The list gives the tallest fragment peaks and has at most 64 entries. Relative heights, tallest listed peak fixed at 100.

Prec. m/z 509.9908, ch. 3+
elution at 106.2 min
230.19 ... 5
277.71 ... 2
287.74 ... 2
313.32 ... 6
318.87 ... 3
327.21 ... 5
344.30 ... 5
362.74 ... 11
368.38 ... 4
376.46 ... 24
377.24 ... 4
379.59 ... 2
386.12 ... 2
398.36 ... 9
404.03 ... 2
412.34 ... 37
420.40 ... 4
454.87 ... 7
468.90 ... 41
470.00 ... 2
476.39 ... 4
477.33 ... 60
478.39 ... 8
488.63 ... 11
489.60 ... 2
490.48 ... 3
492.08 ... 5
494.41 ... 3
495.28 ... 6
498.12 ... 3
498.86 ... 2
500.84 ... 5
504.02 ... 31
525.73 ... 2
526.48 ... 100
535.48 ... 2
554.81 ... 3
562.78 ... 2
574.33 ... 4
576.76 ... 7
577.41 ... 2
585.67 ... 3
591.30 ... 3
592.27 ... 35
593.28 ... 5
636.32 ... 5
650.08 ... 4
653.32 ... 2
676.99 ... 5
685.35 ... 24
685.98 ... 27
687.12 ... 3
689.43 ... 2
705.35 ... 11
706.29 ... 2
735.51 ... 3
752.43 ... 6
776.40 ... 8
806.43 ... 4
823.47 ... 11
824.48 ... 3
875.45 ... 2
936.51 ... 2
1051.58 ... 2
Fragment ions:
mz,ion
526.48,b8 2+
477.33,y2
468.90,b7 2+
412.34,b6 2+
592.27,y3
504.02,precursor-H2O 3+
376.46,b5 2+ or y1
823.47,b6
705.35,y4
478.39,y2 iso1
776.40,y5
576.76,b9 2+
752.43,b5
593.28,y3 iso1
636.32,b4-NH3
327.21,b4 2+
574.33,y3-H2O
806.43,b6-NH3
824.48,b6 iso1
1051.58,b8
706.29,y4 iso1
653.32,b4
936.51,b7
875.45,y6
Candidates, best first: {"(+229.16)-RPVAVALDTK(+229.16)": "99%"}
Mods: a TMT 6/10/11-plex tag on the N-terminus and a TMT 6/10/11-plex tag on K10
Explained intensity: 68%
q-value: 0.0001
Observed mass: 1526.951 Da
Specificity: one end was not made by the enzyme
Residues whose order the peaks leave open: R1-A4

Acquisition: The analysed material came from Rattus norvegicus. Sample details: strain: Han Wistar (RjHan:WI); time: 12 weeks on diet; diet: CDAA and CSAA animals mixed in one TMT plex. Proteins were subjected to digestion with trypsin. Peptides were fragmented with CID and the spectra were recorded on Orbitrap Fusion Lumos. Fragment tolerance: 0.5 m/z.